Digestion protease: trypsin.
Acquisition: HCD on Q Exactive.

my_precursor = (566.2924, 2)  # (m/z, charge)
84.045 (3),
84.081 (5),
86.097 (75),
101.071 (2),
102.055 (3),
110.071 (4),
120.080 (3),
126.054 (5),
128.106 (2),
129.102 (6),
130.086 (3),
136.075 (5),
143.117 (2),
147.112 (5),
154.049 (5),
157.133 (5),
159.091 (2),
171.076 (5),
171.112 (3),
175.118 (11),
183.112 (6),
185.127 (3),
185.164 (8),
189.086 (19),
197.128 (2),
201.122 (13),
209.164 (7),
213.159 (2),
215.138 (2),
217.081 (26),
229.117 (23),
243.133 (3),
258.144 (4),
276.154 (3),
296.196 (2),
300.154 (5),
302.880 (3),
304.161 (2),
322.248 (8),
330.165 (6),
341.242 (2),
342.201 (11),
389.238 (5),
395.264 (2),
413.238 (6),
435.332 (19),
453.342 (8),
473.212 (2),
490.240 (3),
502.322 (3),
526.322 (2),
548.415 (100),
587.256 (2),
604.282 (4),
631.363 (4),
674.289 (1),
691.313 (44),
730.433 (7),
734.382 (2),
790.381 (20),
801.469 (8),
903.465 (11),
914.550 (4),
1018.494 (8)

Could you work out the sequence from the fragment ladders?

Converting the precursor at m/z 566.2924 (2+) to neutral mass gives 1130.570 Da.

In the y series, reading runs from the C-terminus and begins at water plus a proton (19.018):
y1 175.118: +156.100 = R
y2 304.161: +129.043 = E
y3 490.240: +186.079 = W
y4 604.282: +114.042 = N
y5 691.313: +87.031 = S
y6 790.381: +99.068 = V
y7 903.465: +113.084 = L/I
y8 1018.494: +115.029 = D
Whole peptide (MH+) minus the last y ion: 113.08 = L/I

b series, read from the N-terminus, starting from a proton (1.007):
b2 229.117: +228.110 = a gap that may be D + L/I, or E + V, or M + P (this step gives no order)
b3 342.201: +113.084 = L/I

LDLVSNWER matches; calculated mass 1130.572 Da. The steps do not tell L from I, so the letters chosen there are not shown by the ladders.

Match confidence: very high
Peak assignments: 84.045 (immonium E-H2O), 86.097 (immonium L/I), 102.055 (immonium E), 159.091 (immonium W), 175.118 (y1), 185.164 (internal-LV-CO), 201.122 (a2), 213.159 (internal-LV), 229.117 (b2), 304.161 (y2), 342.201 (b3), 473.212 (y3-NH3), 490.240 (y3), 587.256 (y4-NH3), 604.282 (y4), 674.289 (y5-NH3), 691.313 (y5), 790.381 (y6), 903.465 (y7), 1018.494 (y8)
Probably mixed in: SELAVEILEK, 2+, precursor 565.82. Ions: 147.112 (y1), 217.081 (b2), 276.154 (y2), 330.165 (b3), 389.238 (y3), 502.322 (y4), 631.363 (y5), 730.433 (y6), 801.469 (y7), 914.550 (y8)